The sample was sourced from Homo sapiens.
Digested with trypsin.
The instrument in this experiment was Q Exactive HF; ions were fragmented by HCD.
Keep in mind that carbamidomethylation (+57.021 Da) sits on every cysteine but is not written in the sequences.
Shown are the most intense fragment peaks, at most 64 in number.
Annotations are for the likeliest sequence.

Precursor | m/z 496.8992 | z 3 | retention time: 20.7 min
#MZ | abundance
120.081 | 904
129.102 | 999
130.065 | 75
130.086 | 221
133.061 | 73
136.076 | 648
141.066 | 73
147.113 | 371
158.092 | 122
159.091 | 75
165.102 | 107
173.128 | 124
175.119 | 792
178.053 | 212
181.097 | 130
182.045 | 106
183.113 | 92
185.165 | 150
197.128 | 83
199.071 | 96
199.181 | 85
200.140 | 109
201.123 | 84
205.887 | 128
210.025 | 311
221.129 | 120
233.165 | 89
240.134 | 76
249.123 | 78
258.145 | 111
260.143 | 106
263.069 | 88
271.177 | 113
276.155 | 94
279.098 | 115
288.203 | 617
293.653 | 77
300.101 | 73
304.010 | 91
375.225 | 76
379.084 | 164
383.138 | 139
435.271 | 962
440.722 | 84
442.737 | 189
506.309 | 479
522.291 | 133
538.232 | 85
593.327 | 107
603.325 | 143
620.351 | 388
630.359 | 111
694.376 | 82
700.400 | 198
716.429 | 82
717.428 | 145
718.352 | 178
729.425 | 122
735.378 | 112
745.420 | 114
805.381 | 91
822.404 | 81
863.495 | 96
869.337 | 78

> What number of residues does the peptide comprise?
Peptide length = 12 residues.

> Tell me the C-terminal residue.
Arginine, symbol R.

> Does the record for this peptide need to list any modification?
Modifications to report: none.

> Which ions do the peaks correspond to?
120.081: immonium F, 136.076: immonium Y, 158.092: y1-NH3+, 175.119: y1+, 260.143: b2+, 271.177: y2-NH3+, 279.098: YD internal, 288.203: y2+, 435.271: y3+, 506.309: y4+, 538.232: b4+, 603.325: y5-NH3+, 620.351: y5+, 718.352: y6-NH3+, 735.378: y6+, 805.381: y7-NH3+, 822.404: y7+, 869.337: b7+

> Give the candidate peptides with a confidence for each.
MKYDESDNAFIR (confidence 0.98)

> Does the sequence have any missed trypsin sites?
Number missed: 1, directly after K2.